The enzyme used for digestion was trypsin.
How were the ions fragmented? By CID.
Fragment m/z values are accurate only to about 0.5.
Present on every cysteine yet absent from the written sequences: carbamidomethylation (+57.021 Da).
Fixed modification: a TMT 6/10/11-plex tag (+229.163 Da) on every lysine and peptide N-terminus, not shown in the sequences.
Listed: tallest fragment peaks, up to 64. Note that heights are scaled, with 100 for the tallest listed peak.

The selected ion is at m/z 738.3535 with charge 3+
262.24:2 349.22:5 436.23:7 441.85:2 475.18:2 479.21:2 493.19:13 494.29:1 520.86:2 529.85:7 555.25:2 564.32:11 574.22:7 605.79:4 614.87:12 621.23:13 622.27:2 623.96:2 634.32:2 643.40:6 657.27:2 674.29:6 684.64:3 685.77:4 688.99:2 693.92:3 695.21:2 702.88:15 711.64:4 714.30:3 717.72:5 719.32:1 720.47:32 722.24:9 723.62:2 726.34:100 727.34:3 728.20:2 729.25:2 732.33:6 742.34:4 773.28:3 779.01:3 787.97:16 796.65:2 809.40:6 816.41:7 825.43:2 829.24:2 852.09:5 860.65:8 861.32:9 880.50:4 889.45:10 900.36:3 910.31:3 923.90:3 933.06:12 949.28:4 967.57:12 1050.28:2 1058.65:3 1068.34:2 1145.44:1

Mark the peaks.
349.22 (y3), 436.23 (y4), 493.19 (y5), 564.32 (y6), 621.23 (y7), 722.24 (y8), 809.40 (y9), 910.31 (y10), 574.22 (b4), 742.34 (b6), 829.24 (b7), 900.36 (b8), 1058.65 (b10), 702.88 (b14^2), 825.43 (b17^2), 861.32 (b18^2), 889.45 (b19^2), 933.06 (b20^2), 614.87 (b12-H2O^2), 693.92 (b14-H2O^2), 787.97 (b16-H2O^2), 816.41 (b17-H2O^2), 880.50 (b19-H2O^2), 967.57 (y11 or b21-H2O^2), 494.29 (y5 iso1), 622.27 (y7 iso1)

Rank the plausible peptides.
  GTGEPASAGTSTGTSTGAGSSSR (confidence 99%)

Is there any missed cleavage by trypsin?
None.

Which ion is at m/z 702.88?
m/z: 702.88 | Ion: b14^2 | Description: the first 14 residues (GTGEPASAGTSTGT), charge 2+

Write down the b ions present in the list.
b4, b6, b7, b8, b10, b14, b17, b18, b19 and b20.

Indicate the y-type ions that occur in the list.
y3, y4, y5, y6, y7, y8, y9 and y10.